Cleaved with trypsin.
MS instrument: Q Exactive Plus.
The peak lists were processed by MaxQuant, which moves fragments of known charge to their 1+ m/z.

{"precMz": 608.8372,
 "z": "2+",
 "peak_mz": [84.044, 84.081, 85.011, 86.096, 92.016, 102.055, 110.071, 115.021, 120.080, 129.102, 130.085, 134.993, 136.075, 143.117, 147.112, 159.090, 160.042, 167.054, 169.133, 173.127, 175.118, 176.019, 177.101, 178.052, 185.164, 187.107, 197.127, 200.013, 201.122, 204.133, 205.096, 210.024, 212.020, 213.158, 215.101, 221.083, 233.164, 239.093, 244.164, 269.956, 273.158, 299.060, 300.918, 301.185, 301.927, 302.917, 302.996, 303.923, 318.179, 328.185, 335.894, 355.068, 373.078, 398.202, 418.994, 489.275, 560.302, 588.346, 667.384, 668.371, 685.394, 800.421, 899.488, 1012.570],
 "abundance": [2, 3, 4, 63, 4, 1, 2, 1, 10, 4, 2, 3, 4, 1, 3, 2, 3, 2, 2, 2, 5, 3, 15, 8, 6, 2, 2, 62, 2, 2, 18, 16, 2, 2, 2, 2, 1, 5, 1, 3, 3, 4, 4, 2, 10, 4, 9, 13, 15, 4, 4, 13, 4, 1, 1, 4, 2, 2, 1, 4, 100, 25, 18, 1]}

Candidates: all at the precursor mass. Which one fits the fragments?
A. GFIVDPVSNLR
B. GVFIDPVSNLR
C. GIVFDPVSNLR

Answer: A (GFIVDPVSNLR). Count the b and y ions that match: 9 for A, 5 for B and 5 for C.

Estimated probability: 99%
Annotation: 685.394 [y6]; 86.096 [L/I immonium]; 800.421 [y7]; 205.096 [b2]; 899.488 [y8]; 318.179 [b3]; 177.101 [a2]; 120.080 [F immonium]; 185.164 [int(IV-CO)]; 175.118 [y1]; 489.275 [y4]; 668.371 [y6-NH3]; 328.185 [int(IVD)]; 213.158 [int(IV)]; 588.346 [y5]; 169.133 [int(PV-CO)]; 187.107 [int(VS)]; 197.127 [int(PV)]; 215.101 [int(VD)]; 1012.570 [y9]; 667.384 [y6-H2O]; 398.202 [int(PVSN)]